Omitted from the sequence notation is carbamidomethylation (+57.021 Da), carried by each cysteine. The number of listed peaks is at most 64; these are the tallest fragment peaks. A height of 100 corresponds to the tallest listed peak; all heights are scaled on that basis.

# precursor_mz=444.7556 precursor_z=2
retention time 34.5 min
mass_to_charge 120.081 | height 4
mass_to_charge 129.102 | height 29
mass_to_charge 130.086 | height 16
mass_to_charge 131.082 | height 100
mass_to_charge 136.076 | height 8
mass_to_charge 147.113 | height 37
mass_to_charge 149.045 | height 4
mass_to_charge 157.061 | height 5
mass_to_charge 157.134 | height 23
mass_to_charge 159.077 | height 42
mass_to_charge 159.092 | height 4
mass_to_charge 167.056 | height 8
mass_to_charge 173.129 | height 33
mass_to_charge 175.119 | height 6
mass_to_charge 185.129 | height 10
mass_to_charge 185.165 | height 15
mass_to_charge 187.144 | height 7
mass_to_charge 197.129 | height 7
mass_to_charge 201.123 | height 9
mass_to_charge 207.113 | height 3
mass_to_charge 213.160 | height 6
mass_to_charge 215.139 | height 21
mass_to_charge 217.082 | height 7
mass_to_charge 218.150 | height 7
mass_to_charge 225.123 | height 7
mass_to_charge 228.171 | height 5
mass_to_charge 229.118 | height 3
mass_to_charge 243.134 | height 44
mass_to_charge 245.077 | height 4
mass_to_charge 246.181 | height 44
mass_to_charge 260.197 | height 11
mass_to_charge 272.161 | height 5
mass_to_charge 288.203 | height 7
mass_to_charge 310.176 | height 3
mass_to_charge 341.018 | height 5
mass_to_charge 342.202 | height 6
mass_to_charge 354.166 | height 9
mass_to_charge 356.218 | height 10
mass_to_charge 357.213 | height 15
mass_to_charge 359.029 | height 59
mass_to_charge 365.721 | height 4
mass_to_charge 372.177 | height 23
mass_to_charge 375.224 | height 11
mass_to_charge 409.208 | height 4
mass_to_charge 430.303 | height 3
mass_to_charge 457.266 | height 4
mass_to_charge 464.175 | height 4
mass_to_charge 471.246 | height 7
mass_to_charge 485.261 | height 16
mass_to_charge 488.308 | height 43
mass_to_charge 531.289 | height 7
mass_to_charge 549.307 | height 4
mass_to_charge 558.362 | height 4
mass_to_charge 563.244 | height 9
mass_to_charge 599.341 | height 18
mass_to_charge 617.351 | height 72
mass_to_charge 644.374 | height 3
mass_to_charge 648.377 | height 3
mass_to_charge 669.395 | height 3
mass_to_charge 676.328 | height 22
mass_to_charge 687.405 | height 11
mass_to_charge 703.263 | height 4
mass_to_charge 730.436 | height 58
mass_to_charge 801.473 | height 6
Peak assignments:
129.102	y1-H2O
130.086	y1-NH3
131.082	a2
147.113	y1
157.134	internal AI-CO
159.077	b2
185.129	internal AI
201.123	internal EV-CO
215.139	internal IE-CO
225.123	internal IE-H2O
228.171	y2-H2O
229.118	internal EV
243.134	internal IE
246.181	y2
272.161	b3
342.202	internal LEV
354.166	internal ELE-H2O
356.218	internal IEL
357.213	y3-H2O
365.721	y6++
372.177	internal ELE
375.224	y3
471.246	internal ELEV
485.261	internal IELE
488.308	y4
599.341	y5-H2O
617.351	y5
730.436	y6
801.473	y7
Proposed peptide: SAIELEVK - secure, 99%
Formula: C39H69N9O14; Bond coverage: 7 of 7; Precursor neutral mass: 887.497 Da

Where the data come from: Organisms in this study: Sulfurospirillum multivorans and Sulfurospirillum cavolei NBRC 109482. Recorded for this sample: material: cells; extract: crude extract, short SDS gel cleanup. Digested with trypsin. Fragmentation: HCD; instrument: Orbitrap Fusion.